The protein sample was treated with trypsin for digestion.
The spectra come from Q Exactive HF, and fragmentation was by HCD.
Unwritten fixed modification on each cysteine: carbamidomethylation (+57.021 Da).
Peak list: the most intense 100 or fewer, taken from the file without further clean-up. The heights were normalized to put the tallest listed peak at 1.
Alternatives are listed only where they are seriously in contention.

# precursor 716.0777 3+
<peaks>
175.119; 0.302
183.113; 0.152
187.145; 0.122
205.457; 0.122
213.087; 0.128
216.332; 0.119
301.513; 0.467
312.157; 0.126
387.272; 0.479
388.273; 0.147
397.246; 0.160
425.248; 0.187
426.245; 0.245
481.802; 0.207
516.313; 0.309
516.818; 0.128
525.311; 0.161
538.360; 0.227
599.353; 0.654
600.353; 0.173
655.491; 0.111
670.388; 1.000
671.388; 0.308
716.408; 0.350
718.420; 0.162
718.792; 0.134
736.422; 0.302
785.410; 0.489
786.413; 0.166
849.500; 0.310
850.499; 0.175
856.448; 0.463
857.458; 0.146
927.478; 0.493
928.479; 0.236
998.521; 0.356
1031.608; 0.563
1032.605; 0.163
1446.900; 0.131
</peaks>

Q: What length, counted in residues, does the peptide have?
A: A total of 21 residues.

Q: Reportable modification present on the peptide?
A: Nope.

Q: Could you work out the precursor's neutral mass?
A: In daltons, 2145.211, from (m/z − 1.00728) × 3.

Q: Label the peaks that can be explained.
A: y(1) +R (175.119) | y(3) +VL (387.272) | y(5) +PD (599.353) | y(6) +A (670.388) | y(7) +D (785.410) | y(8) +A (856.448) | y(9) +A (927.478) | y(10) +A (998.521) | b(7) (736.422) | b(8) +L (849.500) | b(7)-H2O (718.420) | b(10)-H2O (1031.608) | int. PD (213.087) | int. PDV (312.157) | int. PLTLL (538.360) | y(3) iso1 (388.273) | y(5) iso1 (600.353) | y(6) iso1 (671.388) | y(7) iso1 (786.413) | b(8) iso1 (850.499) | y(8) iso1 (857.458) | y(9) iso1 (928.479) | b(10)-H2O iso1 (1032.605)

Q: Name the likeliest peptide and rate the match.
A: LPDVPLTLLSVAAADAPDVLR - 99%

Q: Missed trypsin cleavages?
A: It has none.

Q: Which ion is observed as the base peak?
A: It is y(6) at m/z 670.388: the last 6 residues (APDVLR), charge 1+.

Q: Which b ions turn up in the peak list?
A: b7 and b8.